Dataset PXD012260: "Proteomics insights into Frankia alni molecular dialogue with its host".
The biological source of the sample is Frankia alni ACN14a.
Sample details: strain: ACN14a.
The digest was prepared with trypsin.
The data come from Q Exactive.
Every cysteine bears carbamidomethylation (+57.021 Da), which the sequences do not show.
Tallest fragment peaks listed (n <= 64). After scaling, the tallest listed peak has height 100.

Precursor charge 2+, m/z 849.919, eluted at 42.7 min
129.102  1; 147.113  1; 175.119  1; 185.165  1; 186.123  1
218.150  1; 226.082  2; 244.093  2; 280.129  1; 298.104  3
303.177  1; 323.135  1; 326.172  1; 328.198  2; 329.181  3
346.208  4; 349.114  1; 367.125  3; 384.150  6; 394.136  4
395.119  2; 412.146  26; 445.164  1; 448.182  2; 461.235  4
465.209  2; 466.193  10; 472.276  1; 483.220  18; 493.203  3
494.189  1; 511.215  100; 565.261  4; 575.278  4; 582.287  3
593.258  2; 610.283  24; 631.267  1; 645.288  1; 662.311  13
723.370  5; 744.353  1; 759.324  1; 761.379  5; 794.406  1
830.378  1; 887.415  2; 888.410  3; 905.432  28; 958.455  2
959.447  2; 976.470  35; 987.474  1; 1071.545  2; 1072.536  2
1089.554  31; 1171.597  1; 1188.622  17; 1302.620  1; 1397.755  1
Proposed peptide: (pyro)-QGENVVIAGSVSNDQAK
How sure: 99%
Modified residues: cyclisation to pyroglutamate on the N-terminus
Organism: Frankia alni
Order taken from the database: Q1-E3, G9-S10
Assignments: 129.102 y1-H2O | 147.113 y1 | 218.150 y2 | 226.082 internal-EN-H2O | 244.093 internal-EN | 298.104 b3 | 328.198 y3-H2O | 329.181 y3-NH3 | 346.208 y3 | 384.150 a4 | 394.136 b4-H2O | 395.119 b4-NH3 | 412.146 b4 | 461.235 y4 | 483.220 a5 | 493.203 b5-H2O | 494.189 b5-NH3 | 511.215 b5 | 575.278 y5 | 582.287 a6 | 593.258 b6-NH3 | 610.283 b6 | 645.288 y6-NH3 | 662.311 y6 | 723.370 b7 | 744.353 y7-NH3 | 761.379 y7 | 794.406 b8 | 887.415 y9-H2O | 888.410 y9-NH3 | 905.432 y9 | 958.455 y10-H2O | 959.447 y10-NH3 | 976.470 y10 | 1071.545 y11-H2O | 1072.536 y11-NH3 | 1089.554 y11 | 1171.597 y12-NH3 | 1188.622 y12